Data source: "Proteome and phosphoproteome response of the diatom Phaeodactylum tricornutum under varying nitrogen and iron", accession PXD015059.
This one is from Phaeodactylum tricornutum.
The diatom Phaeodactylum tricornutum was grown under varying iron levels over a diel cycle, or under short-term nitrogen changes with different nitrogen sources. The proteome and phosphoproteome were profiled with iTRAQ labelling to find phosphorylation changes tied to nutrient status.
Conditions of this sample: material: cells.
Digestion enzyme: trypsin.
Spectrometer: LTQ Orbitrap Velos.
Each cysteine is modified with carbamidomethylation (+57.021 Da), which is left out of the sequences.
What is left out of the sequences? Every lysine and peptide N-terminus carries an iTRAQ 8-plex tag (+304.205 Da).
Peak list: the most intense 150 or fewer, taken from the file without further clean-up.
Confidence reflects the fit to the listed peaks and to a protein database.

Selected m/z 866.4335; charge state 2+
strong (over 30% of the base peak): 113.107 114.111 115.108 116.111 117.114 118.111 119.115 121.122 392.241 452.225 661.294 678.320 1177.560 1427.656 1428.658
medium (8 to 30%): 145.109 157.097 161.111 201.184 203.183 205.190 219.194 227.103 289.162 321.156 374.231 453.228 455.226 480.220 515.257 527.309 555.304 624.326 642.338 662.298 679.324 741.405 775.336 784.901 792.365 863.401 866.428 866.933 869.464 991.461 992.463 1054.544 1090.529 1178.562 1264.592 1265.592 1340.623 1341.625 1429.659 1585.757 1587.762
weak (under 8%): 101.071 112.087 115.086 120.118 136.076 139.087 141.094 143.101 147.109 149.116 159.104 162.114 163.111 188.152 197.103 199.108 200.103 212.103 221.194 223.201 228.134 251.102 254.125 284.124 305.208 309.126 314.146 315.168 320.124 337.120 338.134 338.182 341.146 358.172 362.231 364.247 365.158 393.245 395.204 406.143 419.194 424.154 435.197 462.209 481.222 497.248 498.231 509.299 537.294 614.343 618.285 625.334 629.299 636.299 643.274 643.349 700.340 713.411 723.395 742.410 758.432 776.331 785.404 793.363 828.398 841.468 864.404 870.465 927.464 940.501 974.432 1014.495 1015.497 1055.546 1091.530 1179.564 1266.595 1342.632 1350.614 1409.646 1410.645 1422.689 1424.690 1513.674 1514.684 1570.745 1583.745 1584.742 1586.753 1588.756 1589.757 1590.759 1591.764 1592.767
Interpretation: SYSVQANPEGGRY
ID confidence: 99%
Modified residues: only the fixed ones; Precursor mass error: -0.4 ppm; Explained intensity: 66%; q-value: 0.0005; Source protein: Multifunctional fusion protein (rbcS, Q9TK51); Protein positions: 127-139; Measured neutral mass: 1730.852 Da; Residues whose order the peaks leave open: P8-E9, R12-Y13
Assigned peaks: {"338.182": "y2+", "395.204": "y3+", "452.225": "y4+", "678.320": "y6+", "792.365": "y7+", "863.401": "y8+", "991.461": "y9+", "1090.529": "y10+", "1177.560": "y11+", "1340.623": "y12+", "392.241": "b1+", "555.304": "b2+", "642.338": "b3+", "741.405": "b4+", "869.464": "b5+", "940.501": "b6+", "1054.544": "b7+", "321.156": "y2-NH3+", "435.197": "y4-NH3+", "661.294": "y6-NH3+", "775.336": "y7-NH3+", "974.432": "y9-NH3+", "537.294": "b2-H2O+", "624.326": "b3-H2O+", "723.395": "b4-H2O+", "364.247": "a1+", "527.309": "a2+", "614.343": "a3+", "713.411": "a4+", "841.468": "a5+", "866.428": "parent++", "199.108": "int. PE-CO", "200.103": "int. QA", "212.103": "int. NP", "227.103": "int. PE", "228.134": "int. VQ", "251.102": "int. YS", "284.124": "int. PEG", "314.146": "int. QAN", "315.168": "int. SVQ", "341.146": "int. NPE", "497.248": "int. PEGGR", "101.071": "Imm-Q", "112.087": "Imm-R-NH3", "136.076": "Imm-Y", "113.107": "reporter ion", "114.111": "reporter ion", "115.108": "reporter ion", "116.111": "reporter ion", "117.114": "reporter ion", "118.111": "reporter ion", "119.115": "reporter ion", "120.118": "reporter ion", "121.122": "reporter ion", "393.245": "b1+ isotope", "453.228": "y4+ isotope", "625.334": "b3-H2O+ isotope", "662.298": "y6-NH3+ isotope", "679.324": "y6+ isotope", "742.410": "b4+ isotope", "793.363": "y7+ isotope", "864.404": "y8+ isotope", "866.933": "parent++ isotope", "870.465": "b5+ isotope", "992.463": "y9+ isotope", "1055.546": "b7+ isotope", "1091.530": "y10+ isotope", "1178.562": "y11+ isotope", "1179.564": "y11+ 2nd isotope", "1341.625": "y12+ isotope", "1342.632": "y12+ 2nd isotope"}